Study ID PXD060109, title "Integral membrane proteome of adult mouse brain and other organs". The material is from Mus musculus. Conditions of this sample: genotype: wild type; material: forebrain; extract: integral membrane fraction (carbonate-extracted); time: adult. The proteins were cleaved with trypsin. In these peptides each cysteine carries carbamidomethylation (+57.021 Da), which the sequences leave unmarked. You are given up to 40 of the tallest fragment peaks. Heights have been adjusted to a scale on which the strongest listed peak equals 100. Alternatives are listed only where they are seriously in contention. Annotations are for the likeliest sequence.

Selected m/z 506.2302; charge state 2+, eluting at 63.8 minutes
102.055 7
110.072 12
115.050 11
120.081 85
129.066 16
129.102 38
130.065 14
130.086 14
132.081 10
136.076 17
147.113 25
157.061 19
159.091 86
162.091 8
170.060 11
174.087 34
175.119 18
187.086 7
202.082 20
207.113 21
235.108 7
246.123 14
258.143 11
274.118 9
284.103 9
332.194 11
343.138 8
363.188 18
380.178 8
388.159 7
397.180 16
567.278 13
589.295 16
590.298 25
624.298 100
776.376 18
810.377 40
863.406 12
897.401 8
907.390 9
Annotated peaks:
immonium E: 102.06
int GG: 115.05
immonium F: 120.08
y1-H2O: 129.10
y1-NH3: 130.09
y1: 147.11
immonium W: 159.09
a2: 174.09
b2: 202.08
int FS-CO: 207.11
int FS: 235.11
int SW-CO: 246.12
y2-H2O: 258.14
int SW: 274.12
y3: 363.19
b3: 388.16
y7-NH3^2: 397.18
y5: 567.28
y6: 624.30
y7: 810.38
y8: 897.40
Likeliest peptide: NSWGGFSEK (confidence 0.99)
Modified residues: none; Precursor error: +0.1 ppm; Explained intensity: 70%; Protein match: Atlastin-1 (Atl1, Q8BH66); Location: 9-17; Precursor neutral mass: 1010.446 Da